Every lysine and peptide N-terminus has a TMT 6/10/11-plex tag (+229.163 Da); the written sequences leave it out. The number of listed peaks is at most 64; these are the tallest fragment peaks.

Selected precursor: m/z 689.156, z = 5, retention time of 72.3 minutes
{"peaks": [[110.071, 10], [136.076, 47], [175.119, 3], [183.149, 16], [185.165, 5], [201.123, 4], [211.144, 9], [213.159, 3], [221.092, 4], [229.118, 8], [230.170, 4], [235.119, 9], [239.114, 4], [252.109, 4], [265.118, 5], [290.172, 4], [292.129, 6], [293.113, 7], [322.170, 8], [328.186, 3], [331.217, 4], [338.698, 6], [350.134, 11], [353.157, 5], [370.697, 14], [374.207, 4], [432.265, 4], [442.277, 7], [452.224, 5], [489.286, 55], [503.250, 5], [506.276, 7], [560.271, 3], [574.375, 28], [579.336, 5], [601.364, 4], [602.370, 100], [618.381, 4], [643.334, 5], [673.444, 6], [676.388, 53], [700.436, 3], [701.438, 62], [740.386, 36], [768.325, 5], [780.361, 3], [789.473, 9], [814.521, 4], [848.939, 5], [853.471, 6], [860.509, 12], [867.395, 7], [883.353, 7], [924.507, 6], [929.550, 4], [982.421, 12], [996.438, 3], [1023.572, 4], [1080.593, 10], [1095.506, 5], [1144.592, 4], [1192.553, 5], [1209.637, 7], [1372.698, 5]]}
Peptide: TTGIVLDSGDGVTHNVPIYEGYALPHAIM[Oxidation]R
Conf.: almost certain
Modifications: oxidation on M29
Molecular formula: C150[13C]4H242N39[15N]O47S
Matched intensity: 92%
Bonds covered: 15 of 29
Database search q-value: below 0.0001
Precursor neutral mass: 3440.744 Da
Residues whose order the peaks leave open: S8-N15, V16-E20, G21-Y22, A27-M29
Fragment assignments: 602.370 is b4 | 701.438 is b5 | 489.286 is b3 | 676.388 is y6-CH4SO | 136.076 is immonium Y | 740.386 is y6 | 574.375 is a4 | 183.149 is internal PI-CO | 370.697 is y6²⁺ | 860.509 is y8-CH4SO | 350.134 is internal YEG | 1080.593 is y10-CH4SO | 110.071 is immonium H | 211.144 is internal PI | 235.119 is internal PH | 789.473 is y7-CH4SO | 322.170 is y5²⁺ | 229.118 is internal LD | 506.276 is y4 | 293.113 is internal YE | 442.277 is y4-CH4SO | 1209.637 is y11-CH4SO | 924.507 is y8 | 673.444 is a5 | 853.471 is y7 | 292.129 is internal GYA | 338.698 is y6-CH4SO²⁺ | 1372.698 is y12-CH4SO | 185.165 is internal IV-CO | 643.334 is y5 | 452.224 is internal VTHN | 265.118 is internal YE-CO | 353.157 is internal THN | 503.250 is internal PIYE | 579.336 is y5-CH4SO | 848.939 is b15²⁺ | 239.114 is internal TH | 1144.592 is y10 | 230.170 is intact tag | 374.207 is internal PIY | 221.092 is internal GY | 432.265 is b2 | 290.172 is y5-CH4SO²⁺ | 1023.572 is y9-CH4SO | 929.550 is b7 | 814.521 is b6 | 252.109 is internal HN | 331.217 is b1 | 201.123 is internal VT | 213.159 is internal IV | 175.119 is y1 | 328.186 is internal VLD | 560.271 is internal PIYEG

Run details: Species of origin: Equus caballus. Digestion of the proteins employed trypsin. Acquisition was done on Q Exactive HF.